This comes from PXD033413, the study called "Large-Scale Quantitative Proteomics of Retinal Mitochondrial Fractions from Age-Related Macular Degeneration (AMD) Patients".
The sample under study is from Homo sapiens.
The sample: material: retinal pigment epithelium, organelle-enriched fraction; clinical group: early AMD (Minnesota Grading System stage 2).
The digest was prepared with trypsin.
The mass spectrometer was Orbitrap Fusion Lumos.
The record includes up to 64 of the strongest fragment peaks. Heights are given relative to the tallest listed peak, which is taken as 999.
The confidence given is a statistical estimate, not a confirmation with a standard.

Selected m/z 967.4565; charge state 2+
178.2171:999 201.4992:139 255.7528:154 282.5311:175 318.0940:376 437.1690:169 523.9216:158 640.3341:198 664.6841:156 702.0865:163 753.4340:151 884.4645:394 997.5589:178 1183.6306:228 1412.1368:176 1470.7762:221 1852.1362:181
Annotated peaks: 640.3341 [y5] | 753.4340 [y6] | 884.4645 [y7] | 997.5589 [y8] | 1183.6306 [y9] | 318.0940 [b3]
Call: SDDFGQTWIMIQEHVK 0.90
Modifications: none
Elemental formula: C86H128N22O27S
Monoisotopic mass: 1932.9040 Da
Precursor mass error: -2.9 ppm
Explained intensity: 36%
Bonds covered: 6 of 15
Species: Homo sapiens
Neutral mass: 1932.898 Da